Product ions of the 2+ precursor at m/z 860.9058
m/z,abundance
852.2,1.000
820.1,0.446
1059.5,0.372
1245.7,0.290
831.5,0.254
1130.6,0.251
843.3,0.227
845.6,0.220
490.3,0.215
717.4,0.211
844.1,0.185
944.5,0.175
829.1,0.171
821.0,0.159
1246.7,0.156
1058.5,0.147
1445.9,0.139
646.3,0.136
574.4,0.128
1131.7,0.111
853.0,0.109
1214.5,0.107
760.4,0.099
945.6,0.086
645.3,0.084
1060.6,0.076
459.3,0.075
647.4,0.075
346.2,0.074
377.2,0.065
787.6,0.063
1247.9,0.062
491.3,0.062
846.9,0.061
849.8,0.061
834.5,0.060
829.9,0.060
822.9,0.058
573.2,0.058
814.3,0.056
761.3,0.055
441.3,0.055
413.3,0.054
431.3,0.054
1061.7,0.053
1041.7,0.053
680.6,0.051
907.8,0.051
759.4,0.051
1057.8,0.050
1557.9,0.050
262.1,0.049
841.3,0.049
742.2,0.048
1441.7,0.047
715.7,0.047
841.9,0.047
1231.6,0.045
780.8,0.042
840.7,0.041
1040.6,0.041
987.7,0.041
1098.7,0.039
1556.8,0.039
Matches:
  QM(+15.99)SIDADLNAGVIDDK: 0.99
Chemical formula: C70H117N19O29S; Monoisotopic mass: 1719.7985 Da; Precursor mass error: -0.9 ppm; Share of listed intensity explained: 64%; Measured neutral mass: 1719.797 Da; Order not fixed by the main ion series: Q1-M2, S3-I4, G11-V12, D15-K16
Peaks accounted for:
ion	m/z
y2	262.1
b3-17	346.2
y3	377.2
b4-17	459.3
y4	490.3
y4 M+1	491.3
b5-18	573.2
b5-17	574.4
b6-17	645.3
y6	646.3
y6 M+1	647.4
y7	717.4
b7-18	759.4
b7-17	760.4
b7-17 M+1	761.3
y8-17	814.3
y8	831.5
precursor-18^2+	852.2
y9	944.5
y9 M+1	945.6
y10-18	1041.7
b10-17	1058.5
y10	1059.5
y10 M+1	1060.6
y11	1130.6
y11 M+1	1131.7
b12-17	1214.5
b12	1231.6
y12	1245.7
y12 M+1	1246.7
b14-18	1441.7
y14	1445.9
b15-18	1556.8

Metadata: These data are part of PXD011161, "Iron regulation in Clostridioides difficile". Organism of origin: Clostridioides difficile 050-P50-2011. Recorded for this sample: material: cells (cytoplasmic proteome); genotype: wild type; treatment: low iron; dose: 0.2 µM iron; time: exponential growth phase; medium: Clostridium difficile minimal medium (CDMM). Proteins were digested with trypsin. Fragmentation was carried out by CID, with LTQ Orbitrap Elite as the instrument. MS2 resolution: low (0.5 m/z tolerance).